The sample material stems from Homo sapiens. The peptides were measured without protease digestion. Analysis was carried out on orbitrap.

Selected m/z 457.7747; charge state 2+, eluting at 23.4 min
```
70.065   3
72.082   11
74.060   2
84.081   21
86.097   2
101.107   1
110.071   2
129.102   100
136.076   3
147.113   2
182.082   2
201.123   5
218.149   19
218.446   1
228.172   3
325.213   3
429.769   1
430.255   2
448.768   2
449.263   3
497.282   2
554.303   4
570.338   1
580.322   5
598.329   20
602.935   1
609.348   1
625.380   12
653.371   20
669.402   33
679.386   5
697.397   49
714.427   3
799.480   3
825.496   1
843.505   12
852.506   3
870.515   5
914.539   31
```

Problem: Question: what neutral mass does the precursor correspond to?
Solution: 913.535 Da, the result of (m/z minus 1.00728) times 2.

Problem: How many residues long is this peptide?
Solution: It has 9 residues.

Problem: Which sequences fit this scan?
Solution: TPRAATVKA
Confidence: high
Alternative assignments: none in contention

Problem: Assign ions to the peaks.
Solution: 70.07 immonium P | 72.08 immonium V | 74.06 a(1) | 84.08 immonium K-NH3 | 101.11 immonium K | 201.12 y(2)-NH3 | 218.15 y(2) | 448.77 precursor-H2O 2+ | 449.26 precursor-NH3 2+ | 497.28 b(5) | 570.34 a(6) | 580.32 b(6)-H2O | 598.33 b(6) | 669.40 a(7) | 679.39 b(7)-H2O | 697.40 b(7) | 825.50 b(8) | 914.54 precursor

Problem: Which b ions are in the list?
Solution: b5, b6, b7 and b8.